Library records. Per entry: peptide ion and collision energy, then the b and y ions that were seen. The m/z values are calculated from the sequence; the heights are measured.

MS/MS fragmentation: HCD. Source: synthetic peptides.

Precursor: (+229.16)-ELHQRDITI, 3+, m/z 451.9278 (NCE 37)
504.775 <100%> b6²⁺; 359.213 <25%> b1; 472.297 <21%> b2; 132.102 <14%> y1; 561.317 <10%> b7²⁺
233.150 <6%> y2; 609.356 <6%> b3; 745.420 <6%> y6; 305.182 <4%> b3²⁺; 369.211 <3%> b4²⁺
611.841 <3%> b8²⁺; 617.362 <2%> y5; 737.414 <1%> b4

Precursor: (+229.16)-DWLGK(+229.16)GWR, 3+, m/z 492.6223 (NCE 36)
566.335 <100%> y7²⁺; 345.197 <69%> b1; 175.119 <67%> y1; 558.334 <63%> b6²⁺; 531.276 <40%> b2
651.374 <37%> b7²⁺; 529.824 <35%> b5²⁺; 644.361 <15%> b3; 416.753 <14%> y5²⁺; 473.295 <13%> y6²⁺
418.220 <8%> y3; 832.499 <8%> y5; 701.382 <6%> b4; 945.583 <4%> y6; 361.198 <3%> y2
388.242 <3%> y4²⁺; 775.478 <1%> y4

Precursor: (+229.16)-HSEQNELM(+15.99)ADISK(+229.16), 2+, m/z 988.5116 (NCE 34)
576.392 <100%> y3; 367.229 <64%> b1; 463.308 <54%> y2; 376.276 <49%> y1; 583.304 <39%> b3
954.448 <35%> b6; 454.261 <27%> b2; 691.419 <25%> y4; 711.362 <23%> b4; 762.456 <23%> y5
1067.532 <19%> b7; 825.405 <15%> b5; 1400.631 <11%> b10; 477.728 <8%> b6²⁺; 909.491 <8%> y6
1022.575 <5%> y7; 1214.567 <5%> b8; 1265.661 <5%> y9; 1609.794 <5%> y12; 700.819 <3%> b10²⁺
534.270 <2%> b7²⁺

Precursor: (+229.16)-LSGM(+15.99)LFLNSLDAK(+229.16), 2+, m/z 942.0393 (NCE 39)
447.313 <100%> y2; 343.254 <34%> b1; 376.276 <29%> y1; 876.499 <19%> y6; 562.340 <18%> y3
430.286 <17%> b2; 487.308 <13%> b3; 762.456 <13%> y5; 989.583 <13%> y7; 675.424 <9%> y4
1136.651 <8%> y8; 634.343 <7%> b4; 747.427 <6%> b5; 894.496 <5%> b6; 1249.735 <4%> y9
1007.580 <2%> b7; 1121.623 <1%> b8; 1436.766 <1%> b11

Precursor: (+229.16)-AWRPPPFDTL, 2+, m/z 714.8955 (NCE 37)
598.824 <100%> b8²⁺; 786.403 <24%> y7; 689.350 <19%> y6; 301.207 <17%> b1; 643.388 <15%> b3
487.287 <10%> b2; 233.150 <6%> y2; 419.250 <6%> b5²⁺; 467.777 <6%> b6²⁺; 541.311 <6%> b7²⁺
592.298 <5%> y5; 1128.584 <5%> y9; 1196.641 <5%> b8; 942.504 <3%> y8; 132.102 <2%> y1
740.440 <1%> b4

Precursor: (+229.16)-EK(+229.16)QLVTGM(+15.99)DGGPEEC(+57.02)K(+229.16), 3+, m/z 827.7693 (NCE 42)
479.310 <100%> b4²⁺; 422.768 <92%> b3²⁺; 536.306 <63%> y2; 528.845 <49%> b5²⁺; 376.276 <44%> y1
1005.487 <42%> y7; 665.349 <39%> y3; 844.529 <26%> b3; 607.879 <25%> b7²⁺; 579.368 <21%> b6²⁺
359.213 <20%> b1; 891.444 <19%> y5; 957.613 <19%> b4; 358.739 <16%> b2²⁺; 794.392 <15%> y4
948.466 <13%> y6; 716.471 <11%> b2; 446.226 <10%> y5²⁺; 1056.682 <10%> b5; 1120.514 <8%> y8
1157.729 <3%> b6; 1214.751 <3%> b7